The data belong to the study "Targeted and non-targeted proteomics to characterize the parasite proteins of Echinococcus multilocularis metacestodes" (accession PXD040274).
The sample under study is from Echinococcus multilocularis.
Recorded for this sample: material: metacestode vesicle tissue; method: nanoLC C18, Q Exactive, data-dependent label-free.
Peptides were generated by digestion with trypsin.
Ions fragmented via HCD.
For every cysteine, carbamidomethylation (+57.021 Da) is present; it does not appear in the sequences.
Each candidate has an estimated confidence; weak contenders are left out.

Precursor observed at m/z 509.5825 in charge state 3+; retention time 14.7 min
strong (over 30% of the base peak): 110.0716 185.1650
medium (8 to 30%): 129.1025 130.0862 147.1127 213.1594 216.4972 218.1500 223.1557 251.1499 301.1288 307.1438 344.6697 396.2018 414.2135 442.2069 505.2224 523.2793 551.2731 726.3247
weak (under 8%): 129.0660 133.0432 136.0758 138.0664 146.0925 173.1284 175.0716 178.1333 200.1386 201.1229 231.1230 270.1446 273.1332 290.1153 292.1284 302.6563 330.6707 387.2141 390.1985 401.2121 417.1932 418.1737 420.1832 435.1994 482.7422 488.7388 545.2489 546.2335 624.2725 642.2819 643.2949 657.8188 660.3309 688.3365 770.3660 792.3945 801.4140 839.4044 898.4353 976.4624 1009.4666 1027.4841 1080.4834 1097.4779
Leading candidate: HLYHHLYQQCK
P(correct): 0.99
Explained intensity: 63%; Backbone bonds with an ion: 9 of 10; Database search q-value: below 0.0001; Observed mass: 1525.726 Da
Identified fragments:
m/z 110.0716: imm H
m/z 129.1025: y1-H2O
m/z 251.1499: b2
m/z 223.1557: a2
m/z 551.2731: b4
m/z 726.3247: y5
m/z 147.1127: y1
m/z 307.1438: y2
m/z 414.2135: b3
m/z 130.0862: y1-NH3
m/z 523.2793: a4
m/z 396.2018: b3-H2O
m/z 344.6697: b5^2
m/z 301.1288: int YH
m/z 839.4044: y6
m/z 136.0758: imm Y
m/z 417.1932: y3-H2O
m/z 418.1737: y3-NH3
m/z 273.1332: int YH-CO
m/z 976.4624: y7
m/z 133.0432: imm C(cam)
m/z 401.2121: b6^2
m/z 546.2335: y4-NH3
m/z 688.3365: b5
m/z 801.4140: b6
m/z 292.1284: int YQ
m/z 488.7388: y7^2
m/z 545.2489: y4-H2O
m/z 435.1994: y3
m/z 290.1153: y2-NH3
m/z 482.7422: b7^2
Another precursor seems to contribute: VISSIEQKHDGDAK (3+), giving b2 213.1594, y2 218.1500, y4 390.1985, y5 505.2224, y6 642.2819, y8 898.4353, y9 1027.4841